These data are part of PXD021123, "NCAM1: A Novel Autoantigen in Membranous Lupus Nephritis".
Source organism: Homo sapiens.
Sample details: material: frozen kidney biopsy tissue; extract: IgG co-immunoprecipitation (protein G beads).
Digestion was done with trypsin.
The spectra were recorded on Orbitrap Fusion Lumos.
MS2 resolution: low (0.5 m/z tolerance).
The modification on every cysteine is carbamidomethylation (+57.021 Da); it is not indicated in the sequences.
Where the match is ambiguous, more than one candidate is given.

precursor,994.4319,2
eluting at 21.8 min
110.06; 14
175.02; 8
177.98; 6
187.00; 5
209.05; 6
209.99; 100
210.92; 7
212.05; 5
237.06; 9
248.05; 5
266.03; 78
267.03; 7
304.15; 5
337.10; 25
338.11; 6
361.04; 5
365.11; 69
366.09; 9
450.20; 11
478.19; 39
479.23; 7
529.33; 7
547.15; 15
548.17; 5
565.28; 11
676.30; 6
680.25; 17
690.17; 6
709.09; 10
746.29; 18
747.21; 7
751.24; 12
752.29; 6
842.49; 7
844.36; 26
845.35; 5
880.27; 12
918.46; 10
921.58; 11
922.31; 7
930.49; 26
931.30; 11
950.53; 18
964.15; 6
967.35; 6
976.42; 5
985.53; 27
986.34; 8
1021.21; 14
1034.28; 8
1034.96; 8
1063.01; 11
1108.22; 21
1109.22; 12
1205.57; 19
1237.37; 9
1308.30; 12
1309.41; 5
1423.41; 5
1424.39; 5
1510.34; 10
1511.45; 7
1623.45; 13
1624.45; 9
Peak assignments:
y1 +R: 175.02
y2 +E: 304.15
y5 +EGW: 676.30
y7 +CQ: 964.15
y8 +G: 1021.21
y9 +S: 1108.22
y10 +E: 1237.37
y11 +A: 1308.30
y13 +SD: 1510.34
y14 +L: 1623.45
y16(2+) +HV: 930.49
b3 +AGH: 266.03
b4 +V: 365.11
b5 +L: 478.19
b6 +S: 565.28
b7 +D: 680.25
b8 +A: 751.24
b9 +E: 880.27
b10 +S: 967.35
b3-H2O: 248.05
a4: 337.10
a5: 450.20
y4 or b6-H2O: 547.15
precursor-H2O(2+): 985.53
Imm-H: 110.06
b4 iso1: 366.09
b5 iso1: 479.23
b8 iso1: 752.29
y9 iso1: 1109.22
y11 iso1: 1309.41
y13 iso1: 1511.45
y14 iso1: 1624.45
Best candidate: AGHVLSDAESGCQEGWER
Estimated confidence: 99%
Modified residues: only the fixed ones
Chemical formula: C81H122N26O31S
Calculated monoisotopic mass: 1986.8490 Da
Intensity explained: 59%
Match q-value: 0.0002
Residues the ladder does not order: A1-G2, C12-Q13, E14-W16